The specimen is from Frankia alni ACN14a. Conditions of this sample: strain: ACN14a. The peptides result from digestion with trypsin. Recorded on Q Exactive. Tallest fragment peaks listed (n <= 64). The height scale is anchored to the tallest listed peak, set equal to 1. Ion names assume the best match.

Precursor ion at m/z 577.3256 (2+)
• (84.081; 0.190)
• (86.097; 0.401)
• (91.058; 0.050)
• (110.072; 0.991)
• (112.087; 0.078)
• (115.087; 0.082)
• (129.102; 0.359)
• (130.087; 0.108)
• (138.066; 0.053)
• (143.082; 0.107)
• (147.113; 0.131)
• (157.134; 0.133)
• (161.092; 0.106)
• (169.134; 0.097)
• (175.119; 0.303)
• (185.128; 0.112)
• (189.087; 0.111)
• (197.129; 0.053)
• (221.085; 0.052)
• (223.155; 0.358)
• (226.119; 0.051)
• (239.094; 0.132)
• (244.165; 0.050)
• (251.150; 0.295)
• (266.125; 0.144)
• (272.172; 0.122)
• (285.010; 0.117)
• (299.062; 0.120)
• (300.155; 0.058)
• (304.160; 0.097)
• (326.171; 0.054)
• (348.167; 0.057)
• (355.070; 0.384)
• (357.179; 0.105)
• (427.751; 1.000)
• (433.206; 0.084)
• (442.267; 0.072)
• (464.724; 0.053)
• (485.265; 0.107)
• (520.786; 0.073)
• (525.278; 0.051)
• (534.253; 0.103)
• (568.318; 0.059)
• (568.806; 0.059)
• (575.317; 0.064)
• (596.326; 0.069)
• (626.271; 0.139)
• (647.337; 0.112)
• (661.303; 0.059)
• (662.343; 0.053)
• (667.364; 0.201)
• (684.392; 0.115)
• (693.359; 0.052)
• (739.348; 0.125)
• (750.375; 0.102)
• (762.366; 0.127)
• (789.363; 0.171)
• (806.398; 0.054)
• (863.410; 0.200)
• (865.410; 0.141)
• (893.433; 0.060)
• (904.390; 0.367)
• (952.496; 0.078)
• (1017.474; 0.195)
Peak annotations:
y1 175.12
y2 272.17
y6 684.39
y8 2+ 427.75
y9 2+ 485.27
y10 2+ 520.79
b2 185.13
b3 300.16
b4 357.18
y5-NH3 596.33
y6-NH3 667.36
y9-NH3 952.50
a2 157.13
precursor-H2O 2+ 568.32
imm. L/I 86.10
imm. R-NH3 112.09
Proposed peptide: LADGIAANRPR
Match probability: 99%
Precursor error: +0.3 ppm | Share of listed intensity explained: 31% | From protein: Uncharacterized protein (FRAAL2787, Q0RM21) | Protein positions: 86-96 | Organism: Frankia alni | Observed mass: 1152.637 Da
Another precursor seems to contribute: TMGHAGAIVSGSSGTAQAK, 3+, precursor 577.62. Ions: y1 147.11, y6 575.32, b7 626.27, y7 662.34, y9 806.40, y10 893.43